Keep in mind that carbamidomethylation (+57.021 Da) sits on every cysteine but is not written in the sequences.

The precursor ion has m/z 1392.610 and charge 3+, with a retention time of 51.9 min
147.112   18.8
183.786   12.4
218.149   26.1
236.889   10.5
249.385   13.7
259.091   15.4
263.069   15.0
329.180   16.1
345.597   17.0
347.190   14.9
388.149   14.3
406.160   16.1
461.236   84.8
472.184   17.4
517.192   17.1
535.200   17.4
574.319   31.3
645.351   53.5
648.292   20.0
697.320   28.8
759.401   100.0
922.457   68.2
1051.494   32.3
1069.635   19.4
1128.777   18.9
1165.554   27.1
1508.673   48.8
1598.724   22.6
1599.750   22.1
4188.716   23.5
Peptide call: EFEELIDSNHDGIVTAEELESYM(+15.99)DPMNEYNALNEAK (prob. 0.90)
Formula: C178H267N43O69S2 | Matched intensity: 84% | Taxon: Homo sapiens | Observed mass: 4174.808 Da
Fragment ions: 147.112 y1, 218.149 y2, 259.091 EE internal, 263.069 M(+15.99)D internal, 329.180 y3-H2O, 347.190 y3, 388.149 b3-H2O, 406.160 b3, 461.236 y4, 472.184 PMNE internal, 517.192 b4-H2O, 535.200 b4, 574.319 y5, 645.351 y6, 648.292 b5, 697.320 y12++, 759.401 y7, 922.457 y8, 1051.494 y9, 1165.554 y10, 1508.673 y13, 1598.724 b14

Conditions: Species: Homo sapiens. Cleaved with trypsin. Ion dissociation was performed by HCD.